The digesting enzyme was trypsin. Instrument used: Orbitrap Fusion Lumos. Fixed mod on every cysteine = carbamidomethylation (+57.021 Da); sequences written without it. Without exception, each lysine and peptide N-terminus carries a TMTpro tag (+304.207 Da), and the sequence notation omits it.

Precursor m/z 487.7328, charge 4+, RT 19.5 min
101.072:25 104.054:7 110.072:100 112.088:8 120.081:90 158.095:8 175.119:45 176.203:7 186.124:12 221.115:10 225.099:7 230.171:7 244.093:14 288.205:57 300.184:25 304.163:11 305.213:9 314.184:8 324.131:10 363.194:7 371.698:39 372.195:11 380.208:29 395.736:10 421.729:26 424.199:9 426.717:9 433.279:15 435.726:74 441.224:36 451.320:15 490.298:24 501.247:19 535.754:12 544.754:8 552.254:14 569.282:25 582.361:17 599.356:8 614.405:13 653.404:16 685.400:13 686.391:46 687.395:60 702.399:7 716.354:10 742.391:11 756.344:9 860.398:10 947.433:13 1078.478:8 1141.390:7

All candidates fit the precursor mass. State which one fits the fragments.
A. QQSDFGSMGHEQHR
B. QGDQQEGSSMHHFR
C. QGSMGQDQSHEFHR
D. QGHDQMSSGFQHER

(D)
b and y ions matched: 3 for A, 3 for B, 3 for C and 17 for D.

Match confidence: 0.99
Annotated peaks:
mz,ion
101.072,Imm-Q
104.054,Imm-M
110.072,Imm-H
112.088,Imm-R-NH3
120.081,Imm-F
158.095,y1-NH3
175.119,y1
221.115,y3^2
244.093,internal DQ
304.163,y2
314.184,b3^2
371.698,b4^2
424.199,y3-NH3
426.717,b5-H2O^2
433.279,b1
435.726,b5^2
441.224,y3
490.298,b2
501.247,b6^2
535.754,b7-H2O^2
544.754,b7^2
552.254,y4-NH3
569.282,y4
599.356,a3
716.354,y5
742.391,b4
756.344,y6-NH3
860.398,y7
947.433,y8
1078.478,y9